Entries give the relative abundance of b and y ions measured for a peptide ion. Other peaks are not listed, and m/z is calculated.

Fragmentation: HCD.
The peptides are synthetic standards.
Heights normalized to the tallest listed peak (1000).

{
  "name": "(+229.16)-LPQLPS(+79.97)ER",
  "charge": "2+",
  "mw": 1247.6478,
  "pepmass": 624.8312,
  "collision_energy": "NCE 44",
  "ions": [[175.12, 640, "y1"], [304.16, 130, "y2"], [341.15, 70, "y5 2+"], [343.25, 1000, "b1"], [440.31, 70, "b2"], [568.37, 450, "b3"], [681.45, 120, "b4"]]
}

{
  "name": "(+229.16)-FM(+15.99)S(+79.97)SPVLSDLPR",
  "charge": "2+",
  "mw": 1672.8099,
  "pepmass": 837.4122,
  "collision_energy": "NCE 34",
  "ions": [[175.12, 230, "y1"], [272.17, 250, "y2"], [377.24, 340, "b1"], [385.26, 1000, "y3"], [500.28, 50, "y4"], [524.27, 60, "b2"], [587.31, 80, "y5"], [700.40, 60, "y6"], [799.47, 20, "y7"], [896.52, 220, "y8"], [974.43, 40, "b6"], [983.55, 220, "y9"], [1289.57, 30, "b9"]]
}

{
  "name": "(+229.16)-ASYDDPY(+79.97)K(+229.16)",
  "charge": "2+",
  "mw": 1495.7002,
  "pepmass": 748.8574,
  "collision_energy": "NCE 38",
  "ions": [[301.21, 240, "b1"], [376.28, 230, "y1"], [388.24, 170, "b2"], [551.30, 60, "b3"], [619.31, 40, "y2"], [666.33, 350, "b4"], [716.36, 1000, "y3"], [781.36, 860, "b5"], [831.39, 100, "y4"], [878.41, 10, "b6"], [946.41, 30, "y5"], [1109.48, 20, "y6"], [1121.44, 10, "b7"], [1196.51, 30, "y7"]]
}

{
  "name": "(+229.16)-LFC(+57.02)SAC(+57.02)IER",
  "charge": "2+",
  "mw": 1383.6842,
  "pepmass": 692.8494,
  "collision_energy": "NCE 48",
  "ions": [[175.12, 1000, "y1"], [304.16, 90, "y2"], [343.25, 700, "b1"], [417.25, 60, "y3"], [490.32, 300, "b2"], [577.28, 30, "y4"], [648.31, 40, "y5"], [650.35, 200, "b3"], [735.35, 40, "y6"], [737.39, 210, "b4"], [808.42, 100, "b5"], [895.38, 20, "y7"], [968.45, 20, "b6"], [1042.44, 20, "y8"]]
}

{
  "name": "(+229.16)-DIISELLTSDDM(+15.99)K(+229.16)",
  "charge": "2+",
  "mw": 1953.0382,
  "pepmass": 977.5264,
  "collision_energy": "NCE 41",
  "ions": [[345.20, 1000, "b1"], [376.28, 220, "y1"], [458.28, 630, "b2"], [523.31, 50, "y2"], [571.37, 380, "b3"], [638.34, 20, "y3"], [658.40, 230, "b4"], [787.44, 560, "b5"], [840.40, 10, "y5"], [900.52, 360, "b6"], [941.44, 10, "y6"], [1013.61, 140, "b7"], [1114.66, 40, "b8"], [1316.71, 30, "b10"], [1431.74, 30, "b11"]]
}

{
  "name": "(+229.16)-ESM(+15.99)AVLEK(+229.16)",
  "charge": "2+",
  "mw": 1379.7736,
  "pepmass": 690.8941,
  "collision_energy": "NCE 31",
  "ions": [[359.21, 1000, "b1"], [376.28, 1000, "y1"], [446.24, 294, "b2"], [505.32, 529, "y2"], [593.28, 118, "b3"], [618.40, 882, "y3"], [664.32, 412, "b4"], [717.47, 529, "y4"], [763.39, 529, "b5"], [788.51, 471, "y5"], [876.47, 118, "b6"], [935.54, 118, "y6"], [1005.51, 529, "b7"], [1022.58, 471, "y7"]]
}

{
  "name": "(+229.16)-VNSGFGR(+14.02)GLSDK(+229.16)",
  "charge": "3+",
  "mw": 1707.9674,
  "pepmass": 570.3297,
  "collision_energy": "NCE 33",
  "ions": [[289.67, 30, "y3 2+"], [329.24, 330, "b1"], [374.72, 20, "y5 2+"], [376.28, 880, "y1"], [443.28, 90, "b2"], [459.78, 30, "y6 2+"], [481.27, 330, "b7 2+"], [488.29, 50, "y7 2+"], [491.30, 170, "y2"], [509.79, 50, "b8 2+"], [530.31, 90, "b3"], [561.83, 40, "y8 2+"], [566.33, 50, "b9 2+"], [578.33, 520, "y3"], [587.34, 260, "b4"], [590.34, 140, "y9 2+"], [609.84, 70, "b10 2+"], [633.85, 140, "y10 2+"], [667.36, 1000, "b11 2+"], [690.88, 540, "y11 2+"], [734.40, 160, "b5"], [748.44, 380, "y5"], [791.42, 210, "b6"]]
}

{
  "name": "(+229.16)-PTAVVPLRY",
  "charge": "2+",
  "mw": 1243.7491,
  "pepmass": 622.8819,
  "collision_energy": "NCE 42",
  "ions": [[182.08, 20, "y1"], [338.18, 50, "y2"], [428.27, 140, "b2"], [451.27, 10, "y3"], [499.31, 580, "b3"], [532.34, 60, "b8 2+"], [548.32, 210, "y4"], [598.38, 1000, "b4"], [647.39, 80, "y5"], [697.44, 730, "b5"], [746.46, 80, "y6"], [794.50, 20, "b6"], [817.49, 110, "y7"], [918.54, 100, "y8"]]
}

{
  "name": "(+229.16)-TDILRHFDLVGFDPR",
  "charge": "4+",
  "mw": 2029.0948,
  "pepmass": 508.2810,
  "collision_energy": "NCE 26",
  "ions": [[175.12, 30, "y1"], [267.64, 10, "y4 2+"], [272.17, 1000, "y2"], [296.15, 20, "y5 2+"], [345.68, 30, "y6 2+"], [387.20, 40, "y3"], [409.89, 410, "b8 3+"], [414.76, 20, "b5 2+"], [446.24, 40, "b2"], [447.59, 190, "b9 3+"], [480.61, 60, "b10 3+"], [483.29, 30, "b6 2+"], [499.62, 50, "b11 3+"], [534.27, 40, "y4"], [556.82, 30, "b7 2+"], [586.98, 210, "b13 3+"], [591.29, 500, "y5"], [614.34, 620, "b8 2+"], [670.88, 1000, "b9 2+"], [690.36, 60, "y6"], [720.41, 260, "b10 2+"], [748.92, 170, "b11 2+"]]
}

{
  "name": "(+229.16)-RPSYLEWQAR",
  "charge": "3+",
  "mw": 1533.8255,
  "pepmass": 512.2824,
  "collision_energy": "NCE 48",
  "ions": [[175.12, 1000, "y1"], [193.64, 70, "b1 2+"], [246.16, 250, "y2"], [285.68, 150, "b3 2+"], [367.21, 170, "b4 2+"], [374.21, 260, "y3"], [386.27, 200, "b1"], [423.76, 200, "b5 2+"], [488.28, 530, "b6 2+"], [560.29, 540, "y4"], [581.32, 50, "b7 2+"], [645.35, 40, "b8 2+"], [689.34, 330, "y5"], [733.42, 80, "b4"], [802.42, 150, "y6"], [846.50, 70, "b5"], [965.48, 50, "y7"], [975.55, 180, "b6"], [1052.52, 50, "y8"], [1149.57, 80, "y9"]]
}

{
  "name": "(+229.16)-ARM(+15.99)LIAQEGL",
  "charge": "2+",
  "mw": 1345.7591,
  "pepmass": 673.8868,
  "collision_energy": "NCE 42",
  "ions": [[132.10, 1000, "y1"], [189.12, 1000, "y2"], [301.21, 220, "b1"], [318.17, 100, "y3"], [415.76, 140, "b5 2+"], [446.22, 60, "y4"], [451.28, 140, "b6 2+"], [457.31, 240, "b2"], [515.31, 200, "b7 2+"], [517.26, 40, "y5"], [579.83, 60, "b8 2+"], [717.43, 60, "b4"], [830.51, 40, "b5"], [901.55, 60, "b6"]]
}

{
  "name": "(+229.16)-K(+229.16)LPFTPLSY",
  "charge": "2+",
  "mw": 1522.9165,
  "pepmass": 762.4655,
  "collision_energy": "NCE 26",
  "ions": [[182.08, 20, "y1"], [269.11, 80, "y2"], [382.20, 10, "y3"], [472.82, 160, "b4 2+"], [479.25, 460, "y4"], [523.34, 650, "b5 2+"], [571.87, 30, "b6 2+"], [580.30, 70, "y5"], [587.43, 130, "b1"], [628.41, 1000, "b7 2+"], [671.93, 900, "b8 2+"], [700.51, 290, "b2"], [824.42, 140, "y7"], [937.50, 50, "y8"], [944.63, 170, "b4"], [1045.68, 670, "b5"], [1255.82, 60, "b7"]]
}

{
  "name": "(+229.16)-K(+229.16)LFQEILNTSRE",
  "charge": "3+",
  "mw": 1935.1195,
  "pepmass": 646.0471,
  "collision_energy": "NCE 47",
  "ions": [[148.06, 40, "y1"], [294.22, 410, "b1 2+"], [304.16, 50, "y2"], [350.76, 300, "b2 2+"], [391.19, 90, "y3"], [424.29, 370, "b3 2+"], [488.32, 400, "b4 2+"], [492.24, 60, "y4"], [552.84, 1000, "b5 2+"], [587.43, 170, "b1"], [606.28, 120, "y5"], [609.39, 160, "b6 2+"], [665.93, 60, "b7 2+"], [700.51, 70, "b2"], [719.37, 150, "y6"], [832.45, 160, "y7"], [847.58, 50, "b3"], [961.49, 70, "y8"], [975.64, 40, "b4"], [1089.55, 50, "y9"], [1104.68, 50, "b5"], [1236.62, 40, "y10"], [1349.71, 40, "y11"]]
}

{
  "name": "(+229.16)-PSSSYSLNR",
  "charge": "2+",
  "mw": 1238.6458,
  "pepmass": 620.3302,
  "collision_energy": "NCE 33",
  "ions": [[175.12, 1000, "y1"], [414.26, 130, "b2"], [501.29, 130, "b3"], [588.32, 540, "b4"], [739.37, 140, "y6"], [751.38, 320, "b5"], [826.41, 160, "y7"], [838.41, 580, "b6"], [913.44, 180, "y8"], [951.50, 420, "b7"], [1065.54, 400, "b8"]]
}